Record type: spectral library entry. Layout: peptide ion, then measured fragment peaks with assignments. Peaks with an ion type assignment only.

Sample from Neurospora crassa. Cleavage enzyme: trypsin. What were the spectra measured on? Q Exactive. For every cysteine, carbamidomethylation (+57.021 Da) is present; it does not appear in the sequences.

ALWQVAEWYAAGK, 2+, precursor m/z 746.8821
	(101.07,4.5) "Q immonium"
	(102.06,1.4) "E immonium"
	(129.10,16.6) "y1-H2O"
	(130.09,5.5) "y1-NH3"
	(136.08,13.6) "Y immonium"
	(143.12,1.2) "int. VA-CO"
	(147.11,8.6) "y1"
	(157.13,14.1) "a2"
	(159.09,100.0) "W immonium"
	(171.11,4.1) "int. VA"
	(185.13,6.5) "b2"
	(186.12,4.3) "y2-H2O"
	(200.14,3.1) "int. QV-CO"
	(201.09,4.5) "int. AE"
	(204.13,11.8) "y2"
	(228.13,4.0) "int. QV"
	(235.11,1.7) "int. YA"
	(275.17,14.2) "y3"
	(299.17,1.2) "int. QVA"
	(300.16,3.0) "int. VAE"
	(315.15,19.4) "int. WQ"
	(322.16,4.5) "int. WY-CO"
	(346.21,16.1) "y4"
	(350.15,3.7) "int. WY"
	(371.21,3.7) "b3"
	(387.17,7.5) "int. AEW"
	(414.21,1.6) "int. WQV"
	(421.19,3.8) "int. WYA"
	(428.22,4.6) "int. QVAE"
	(485.26,1.3) "int. WQVA"
	(499.27,3.1) "b4"
	(509.27,13.1) "y5"
	(550.23,3.1) "int. AEWY"
	(695.35,8.3) "y6"
	(824.40,5.2) "y7"
	(895.43,10.9) "y8"
	(994.50,8.0) "y9"
	(1105.53,5.9) "y10-NH3"
Match confidence: high

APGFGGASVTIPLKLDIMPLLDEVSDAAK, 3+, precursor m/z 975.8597
	(120.08,28.7) "F immonium"
	(129.10,100.0) "y1-H2O"
	(130.09,10.6) "y1-NH3"
	(141.10,41.7) "a2"
	(147.11,20.3) "y1"
	(155.08,28.5) "int. PG"
	(169.10,28.7) "b2"
	(183.15,42.2) "int. IP-CO"
	(201.12,11.5) "y2-NH3"
	(211.15,46.9) "int. IP"
	(218.15,15.9) "y2"
	(226.12,33.9) "b3"
	(229.12,12.5) "int. LD"
	(242.19,7.1) "int. LK"
	(245.08,8.0) "int. DE"
	(289.19,14.3) "y3"
	(302.15,15.0) "int. PGF"
	(324.23,10.0) "int. IPL"
	(339.24,39.4) "int. PLK"
	(342.20,8.8) "int. LDI"
	(345.19,39.7) "a4"
	(357.21,7.2) "int. KLD"
	(358.16,7.0) "int. LDE"
	(359.17,8.4) "int. PGFG"
	(373.19,11.7) "b4"
	(404.22,11.5) "y4"
	(416.19,7.3) "int. PGFGG"
	(439.26,26.1) "int. PLLD"
	(452.33,13.3) "int. IPLK"
	(469.23,5.9) "b6-H2O"
	(470.30,11.3) "int. LKLD"
	(473.24,6.6) "y5-H2O"
	(487.23,34.6) "b6"
	(491.25,26.0) "y5"
	(530.27,9.1) "a7"
	(558.27,14.5) "b7"
	(567.35,37.8) "int. PLKLD"
	(570.29,7.4) "y11-H2O++"
	(579.30,7.4) "y11++"
	(590.32,16.1) "y6"
	(627.30,6.3) "b8-H2O"
	(667.36,8.8) "int. PLLDEV"
	(680.44,33.9) "int. PLKLDI"
	(701.35,6.5) "y7-H2O"
	(719.36,16.5) "y7"
	(726.35,9.8) "b9-H2O"
	(744.37,10.5) "b9"
	(827.41,22.0) "b10-H2O"
	(834.39,22.0) "y8"
	(845.42,11.7) "b10"
	(879.46,6.9) "y16++"
	(940.49,24.0) "b11-H2O"
	(947.47,18.9) "y9"
	(958.50,30.5) "b11"
	(1060.54,8.5) "y10"
	(1157.61,95.7) "y11"
	(1288.65,27.3) "y12"
	(1341.71,8.0) "y26-H2O++"
	(1516.74,8.8) "y14"
Match confidence: high

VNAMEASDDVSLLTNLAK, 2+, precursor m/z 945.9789
	(104.05,21.1) "M immonium"
	(129.10,24.8) "y1-H2O"
	(130.09,6.8) "y1-NH3"
	(147.11,14.1) "y1"
	(158.09,8.7) "int. NA-CO"
	(159.08,3.7) "int. AS"
	(175.09,12.8) "int. AM-CO"
	(186.09,17.8) "int. NA"
	(186.12,7.1) "a2"
	(197.09,13.5) "b2-NH3"
	(200.14,3.8) "y2-H2O"
	(201.12,4.9) "y2-NH3"
	(203.09,16.3) "int. AM"
	(214.12,90.0) "b2"
	(216.10,4.8) "int. TN"
	(218.15,18.3) "y2"
	(228.13,8.2) "int. NL"
	(261.09,18.9) "int. ME"
	(267.15,3.8) "b3-H2O"
	(285.16,100.0) "b3"
	(299.17,4.4) "int. NLA"
	(311.17,3.5) "int. LTN-H2O"
	(317.13,11.2) "int. NAM"
	(318.09,4.4) "int. SDD"
	(329.18,11.2) "int. LTN"
	(331.23,10.3) "y3"
	(332.13,18.9) "int. AME"
	(403.17,3.4) "int. AMEA"
	(416.20,3.6) "b4"
	(445.28,16.9) "y4"
	(446.17,10.4) "int. NAME"
	(545.24,4.1) "b5"
	(546.33,25.4) "y5"
	(642.39,2.9) "y6-NH3"
	(659.42,15.6) "y6"
	(772.49,8.9) "y7"
	(859.53,21.8) "y8"
	(1073.61,4.1) "y10"
	(1188.65,3.3) "y11"
	(1275.69,14.0) "y12"
	(1346.71,12.0) "y13"
	(1475.74,3.4) "y14"
Match confidence: high